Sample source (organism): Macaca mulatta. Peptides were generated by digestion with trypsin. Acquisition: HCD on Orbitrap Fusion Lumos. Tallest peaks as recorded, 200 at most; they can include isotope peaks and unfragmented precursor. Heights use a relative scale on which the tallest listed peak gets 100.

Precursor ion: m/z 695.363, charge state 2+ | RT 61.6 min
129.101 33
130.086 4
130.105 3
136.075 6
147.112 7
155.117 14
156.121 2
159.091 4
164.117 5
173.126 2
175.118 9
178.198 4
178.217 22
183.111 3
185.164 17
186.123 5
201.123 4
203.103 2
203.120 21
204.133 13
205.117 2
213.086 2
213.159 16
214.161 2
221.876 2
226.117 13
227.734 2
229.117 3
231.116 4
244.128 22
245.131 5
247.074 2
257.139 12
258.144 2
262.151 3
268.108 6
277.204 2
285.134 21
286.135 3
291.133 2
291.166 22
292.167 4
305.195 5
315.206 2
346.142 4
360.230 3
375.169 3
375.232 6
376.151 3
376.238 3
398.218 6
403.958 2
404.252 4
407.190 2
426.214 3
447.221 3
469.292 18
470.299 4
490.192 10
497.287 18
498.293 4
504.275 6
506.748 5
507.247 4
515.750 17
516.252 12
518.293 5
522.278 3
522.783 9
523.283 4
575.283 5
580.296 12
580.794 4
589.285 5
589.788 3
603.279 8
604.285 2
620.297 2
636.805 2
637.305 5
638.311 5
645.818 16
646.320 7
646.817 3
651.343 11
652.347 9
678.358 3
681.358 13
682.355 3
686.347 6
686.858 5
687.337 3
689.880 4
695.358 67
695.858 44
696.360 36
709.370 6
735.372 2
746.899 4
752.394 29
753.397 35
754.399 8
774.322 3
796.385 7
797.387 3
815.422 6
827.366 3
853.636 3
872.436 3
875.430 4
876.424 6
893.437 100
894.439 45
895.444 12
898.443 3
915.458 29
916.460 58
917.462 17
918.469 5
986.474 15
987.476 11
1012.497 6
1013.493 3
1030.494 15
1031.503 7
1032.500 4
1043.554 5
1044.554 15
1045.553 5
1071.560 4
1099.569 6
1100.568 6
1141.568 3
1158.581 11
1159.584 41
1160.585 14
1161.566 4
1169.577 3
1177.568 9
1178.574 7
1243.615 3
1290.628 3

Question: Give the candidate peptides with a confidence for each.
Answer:
1) VLFHPDYNISGK (99%)

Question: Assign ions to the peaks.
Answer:
m/z 129.101: y1-H2O+
m/z 130.086: y1-NH3+
m/z 130.105: y1-H2O+ isotope
m/z 136.075: Y immonium
m/z 147.112: y1+
m/z 185.164: a2+
m/z 186.123: y2-H2O+
m/z 204.133: y2+
m/z 213.159: b2+
m/z 214.161: b2+ isotope
m/z 258.144: int. ISG
m/z 291.166: y3+
m/z 292.167: y3+ isotope
m/z 360.230: b3+
m/z 376.151: int. PDY
m/z 398.218: int. LFH
m/z 404.252: y4+
m/z 447.221: y8++
m/z 469.292: a4+
m/z 470.299: a4+ isotope
m/z 490.192: int. PDYN
m/z 497.287: b4+
m/z 498.293: b4+ isotope
m/z 506.748: y9-H2O++
m/z 507.247: y9-H2O++ isotope
m/z 515.750: y9++
m/z 516.252: y9++ isotope
m/z 518.293: y5+
m/z 589.285: y10++
m/z 589.788: y10++ isotope
m/z 603.279: int. PDYNI
m/z 604.285: int. PDYNI isotope
m/z 637.305: y11-NH3++
m/z 645.818: y11++
m/z 646.320: y11++ isotope
m/z 646.817: y11++ 2nd isotope
m/z 681.358: y6+
m/z 682.355: y6+ isotope
m/z 686.347: p-H2O++
m/z 686.858: p-NH3++
m/z 695.358: p++
m/z 695.858: p++ isotope
m/z 696.360: p++ 2nd isotope
m/z 709.370: b6+
m/z 796.385: y7+
m/z 797.387: y7+ isotope
m/z 872.436: b7+
m/z 875.430: y8-H2O+
m/z 876.424: y8-NH3+
m/z 893.437: y8+
m/z 894.439: y8+ isotope
m/z 895.444: y8+ 2nd isotope
m/z 986.474: b8+
m/z 987.476: b8+ isotope
m/z 1012.497: y9-H2O+
m/z 1013.493: y9-H2O+ isotope
m/z 1030.494: y9+
m/z 1031.503: y9+ isotope
m/z 1032.500: y9+ 2nd isotope
m/z 1071.560: a9+
m/z 1099.569: b9+
m/z 1100.568: b9+ isotope
m/z 1169.577: b10-NH3+
m/z 1177.568: y10+
m/z 1178.574: y10+ isotope
m/z 1243.615: b11+
m/z 1290.628: y11+
Probably co-isolated: VMDKYTFELSR/2 at m/z 694.85, with y1+ 175.118, b2+ 231.116, y2+ 262.151, b3+ 346.142, y3+ 375.232, y4+ 504.275, y5+ 651.343, y6+ 752.394, y7+ 915.458, y8+ 1043.554, y9+ 1158.581